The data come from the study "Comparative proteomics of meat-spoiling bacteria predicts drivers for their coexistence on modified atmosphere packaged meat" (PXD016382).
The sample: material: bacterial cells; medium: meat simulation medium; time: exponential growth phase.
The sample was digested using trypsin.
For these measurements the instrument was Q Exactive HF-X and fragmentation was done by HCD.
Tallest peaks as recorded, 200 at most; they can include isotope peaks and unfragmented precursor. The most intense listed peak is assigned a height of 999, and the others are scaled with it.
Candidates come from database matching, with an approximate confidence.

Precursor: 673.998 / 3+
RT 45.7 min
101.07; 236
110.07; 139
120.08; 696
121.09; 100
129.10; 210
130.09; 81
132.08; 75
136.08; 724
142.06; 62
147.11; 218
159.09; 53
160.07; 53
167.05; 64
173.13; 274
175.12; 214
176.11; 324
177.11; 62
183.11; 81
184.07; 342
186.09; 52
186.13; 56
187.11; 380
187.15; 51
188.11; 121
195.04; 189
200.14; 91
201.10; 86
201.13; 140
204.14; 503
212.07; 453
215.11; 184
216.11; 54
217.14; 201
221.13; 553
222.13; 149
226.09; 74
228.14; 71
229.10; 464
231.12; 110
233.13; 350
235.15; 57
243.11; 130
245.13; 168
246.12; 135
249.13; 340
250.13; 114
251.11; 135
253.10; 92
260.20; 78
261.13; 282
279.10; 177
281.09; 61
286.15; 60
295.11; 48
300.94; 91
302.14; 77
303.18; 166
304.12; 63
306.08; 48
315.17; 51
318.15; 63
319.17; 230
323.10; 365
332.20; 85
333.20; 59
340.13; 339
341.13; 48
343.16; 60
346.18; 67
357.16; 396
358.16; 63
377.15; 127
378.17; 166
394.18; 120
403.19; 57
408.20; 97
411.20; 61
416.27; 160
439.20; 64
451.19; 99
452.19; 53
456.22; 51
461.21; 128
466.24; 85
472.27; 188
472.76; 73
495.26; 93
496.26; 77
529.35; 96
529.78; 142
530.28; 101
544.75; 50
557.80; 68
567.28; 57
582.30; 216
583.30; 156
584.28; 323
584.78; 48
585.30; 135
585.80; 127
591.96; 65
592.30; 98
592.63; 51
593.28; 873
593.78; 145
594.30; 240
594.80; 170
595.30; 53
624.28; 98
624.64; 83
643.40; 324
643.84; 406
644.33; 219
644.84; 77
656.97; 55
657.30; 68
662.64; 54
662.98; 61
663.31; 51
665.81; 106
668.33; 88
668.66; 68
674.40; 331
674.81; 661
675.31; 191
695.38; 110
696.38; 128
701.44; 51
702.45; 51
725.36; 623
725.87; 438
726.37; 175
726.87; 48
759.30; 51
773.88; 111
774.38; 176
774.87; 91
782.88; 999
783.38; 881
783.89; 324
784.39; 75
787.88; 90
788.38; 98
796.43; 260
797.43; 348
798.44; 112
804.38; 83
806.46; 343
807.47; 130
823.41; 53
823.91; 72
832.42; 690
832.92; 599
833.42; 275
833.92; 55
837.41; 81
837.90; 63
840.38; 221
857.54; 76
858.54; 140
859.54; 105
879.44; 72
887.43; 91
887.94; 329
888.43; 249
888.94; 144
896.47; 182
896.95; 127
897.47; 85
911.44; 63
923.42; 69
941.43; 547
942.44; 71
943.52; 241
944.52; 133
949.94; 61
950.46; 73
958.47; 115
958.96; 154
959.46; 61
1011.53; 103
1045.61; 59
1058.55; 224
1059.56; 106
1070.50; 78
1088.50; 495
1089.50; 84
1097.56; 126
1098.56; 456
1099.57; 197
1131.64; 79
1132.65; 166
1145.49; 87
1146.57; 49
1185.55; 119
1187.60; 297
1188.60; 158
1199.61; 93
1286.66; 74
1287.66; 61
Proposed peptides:
#1 NNQVDYVEDHYNLIQR 99%
Calculated monoisotopic mass: 2018.9446 Da
Bond coverage: 14 of 15
Observed mass: 2018.972 Da
Stretches of unproven order: none
Fragment annotation: 101.07 = immonium Q; 110.07 = immonium H; 136.08 = immonium Y; 175.12 = y1; 201.10 = a2; 212.07 = b2-17; 229.10 = b2; 286.15 = y2-17; 303.18 = y2; 340.13 = b3-17; 341.13 = b3-17 iso1; 343.16 = internal QVD; 357.16 = b3; 358.16 = b3 iso1; 378.17 = internal VDY; 416.27 = y3; 439.20 = b4-17; 456.22 = b4; 472.27 = y7(2+); 472.76 = y7(2+) iso1; 529.35 = y4; 529.78 = y8(2+); 530.28 = y8(2+) iso1; 585.30 = y9-18(2+); 585.80 = y9-18(2+) iso1; 594.30 = y9(2+); 594.80 = y9(2+) iso1; 595.30 = y9(2+) iso2; 643.40 = y5; 643.84 = y10(2+); 668.33 = precursor-17(3+); 668.66 = precursor-17(3+) iso1; 725.36 = y11(2+); 725.87 = y11(2+) iso1; 726.37 = y11(2+) iso2; 726.87 = y11(2+) iso3; 773.88 = y12-18(2+); 774.38 = y12-18(2+) iso1; 782.88 = y12(2+); 783.38 = y12(2+) iso1; 783.89 = y12(2+) iso2; 784.39 = y12(2+) iso3; 806.46 = y6; 807.47 = y6 iso1; 823.41 = y13-18(2+); 823.91 = y13-17(2+); 832.42 = y13(2+); 832.92 = y13(2+) iso1; 833.42 = y13(2+) iso2; 833.92 = y13(2+) iso3; 887.94 = y14-17(2+); 888.43 = y14-17(2+) iso1; 888.94 = y14-17(2+) iso2; 943.52 = y7; 944.52 = y7 iso1; 1058.55 = y8; 1059.56 = y8 iso1; 1187.60 = y9; 1188.60 = y9 iso1; 1286.66 = y10; 1287.66 = y10 iso1
Probably co-isolated: FTSDVTLSYQGK [z=2] - 147.11 = y1; 204.14 = y2; 249.13 = b2; 332.20 = y3; 451.19 = b4; 495.26 = y4; 582.30 = y5; 695.38 = y6; 796.43 = y7; 1097.56 = y10